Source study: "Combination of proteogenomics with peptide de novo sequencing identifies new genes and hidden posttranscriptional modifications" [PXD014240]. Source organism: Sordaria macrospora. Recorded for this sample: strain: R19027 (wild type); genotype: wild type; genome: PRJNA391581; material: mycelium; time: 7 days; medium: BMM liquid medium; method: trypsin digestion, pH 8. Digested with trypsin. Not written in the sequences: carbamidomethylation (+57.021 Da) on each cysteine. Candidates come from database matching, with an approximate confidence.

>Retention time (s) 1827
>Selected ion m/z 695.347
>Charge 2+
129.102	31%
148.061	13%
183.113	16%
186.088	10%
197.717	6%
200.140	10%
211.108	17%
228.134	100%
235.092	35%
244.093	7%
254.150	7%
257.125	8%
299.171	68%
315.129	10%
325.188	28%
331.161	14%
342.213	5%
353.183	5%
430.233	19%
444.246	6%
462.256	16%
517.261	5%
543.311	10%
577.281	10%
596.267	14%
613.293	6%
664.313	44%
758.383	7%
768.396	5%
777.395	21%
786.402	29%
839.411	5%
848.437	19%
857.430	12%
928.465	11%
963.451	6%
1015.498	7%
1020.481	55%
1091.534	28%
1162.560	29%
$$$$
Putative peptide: LNAAGDAISDKVSE (prob. 0.99)
Modifications: none
Elemental formula: C57H96N16O24
Explained intensity: 72%
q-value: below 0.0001
Observed mass: 1388.679 Da
Termini: one end was not made by the enzyme
Order not fixed by the main ion series: L1-N2, K11-V12
Marked peaks:
228.134,b2+
299.171,b3+
1020.481,y10+
664.313,y6+
235.092,y2+
1162.560,y12+
777.395,y7+
848.437,y8+
430.233,internal SDKV
211.108,b2-NH3+
462.256,y4+
596.267,b7-NH3+
331.161,internal SDK
148.061,y1+
200.140,a2+
315.129,internal AAGD
577.281,y5+
186.088,internal NA
257.125,internal NAA
244.093,internal AGD
963.451,y9+
613.293,b7+
444.246,y4-H2O+
353.183,b4-NH3+